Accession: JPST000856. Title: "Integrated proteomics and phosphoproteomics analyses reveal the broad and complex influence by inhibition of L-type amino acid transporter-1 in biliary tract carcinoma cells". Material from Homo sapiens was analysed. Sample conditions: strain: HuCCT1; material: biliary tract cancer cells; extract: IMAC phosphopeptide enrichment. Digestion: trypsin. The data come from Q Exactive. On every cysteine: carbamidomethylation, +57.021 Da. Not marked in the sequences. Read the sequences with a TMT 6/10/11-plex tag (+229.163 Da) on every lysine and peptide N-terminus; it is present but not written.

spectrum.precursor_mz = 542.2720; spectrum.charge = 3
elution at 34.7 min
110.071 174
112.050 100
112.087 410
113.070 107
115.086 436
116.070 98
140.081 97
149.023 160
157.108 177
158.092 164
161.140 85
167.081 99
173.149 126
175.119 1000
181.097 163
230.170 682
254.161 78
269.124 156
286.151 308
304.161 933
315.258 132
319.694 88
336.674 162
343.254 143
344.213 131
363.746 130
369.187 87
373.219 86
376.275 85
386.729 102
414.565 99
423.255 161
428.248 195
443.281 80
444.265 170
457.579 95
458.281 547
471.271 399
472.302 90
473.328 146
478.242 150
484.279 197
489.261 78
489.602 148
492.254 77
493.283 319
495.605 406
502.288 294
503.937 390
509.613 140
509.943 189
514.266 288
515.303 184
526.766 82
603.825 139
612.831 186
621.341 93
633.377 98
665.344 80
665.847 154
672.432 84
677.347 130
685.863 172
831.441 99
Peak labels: 175.119 -> y1, 304.161 -> y2, 336.674 -> y5^2, 343.254 -> b1, 458.281 -> b2, 515.303 -> b3, 386.729 -> b5^2, 157.108 -> y1-H2O, 158.092 -> y1-NH3, 286.151 -> y2-H2O, 428.248 -> b6-H3PO4^2, 315.258 -> a1, 509.613 -> parent-H3PO4^3, 369.187 -> PRD internal, 112.087 -> R-NH3 immonium, 230.170 -> cleaved tag, 509.943 -> parent-H3PO4^3 M+1
Plausible peptides:
  IDGTRT(ph)PRDER, 95%
Chemical formula: C60[13C]4H111N21[15N]O25P
Theoretical neutral mass: 1623.7933 Da
Mass error: +0.5 ppm
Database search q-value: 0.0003